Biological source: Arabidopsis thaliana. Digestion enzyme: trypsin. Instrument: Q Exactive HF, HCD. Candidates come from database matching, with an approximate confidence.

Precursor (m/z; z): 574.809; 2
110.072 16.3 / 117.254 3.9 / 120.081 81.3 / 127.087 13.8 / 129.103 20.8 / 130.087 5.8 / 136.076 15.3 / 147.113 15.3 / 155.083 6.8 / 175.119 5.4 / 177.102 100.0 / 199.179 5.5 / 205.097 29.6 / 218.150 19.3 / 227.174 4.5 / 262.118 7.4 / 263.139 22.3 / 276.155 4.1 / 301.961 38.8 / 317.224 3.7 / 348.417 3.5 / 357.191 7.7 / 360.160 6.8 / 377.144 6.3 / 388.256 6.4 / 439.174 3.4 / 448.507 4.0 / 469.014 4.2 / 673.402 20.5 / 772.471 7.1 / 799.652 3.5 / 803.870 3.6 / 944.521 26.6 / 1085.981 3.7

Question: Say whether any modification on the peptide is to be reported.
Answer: No, none.

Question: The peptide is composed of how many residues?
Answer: Residue count: 11.

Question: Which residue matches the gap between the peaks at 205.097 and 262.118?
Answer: gap=57.021; residue=glycine (G); residue mass=57.021

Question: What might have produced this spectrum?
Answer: GFGDVVWAVAK (99%)

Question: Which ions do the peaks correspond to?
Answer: 147.113: y1, 218.150: y2, 388.256: y4, 673.402: y6, 772.471: y7, 944.521: y9, 205.097: b2, 262.118: b3, 377.144: b4, 129.103: y1-H2O, 130.087: y1-NH3, 177.102: a2, 357.191: internal VWA, 120.081: F immonium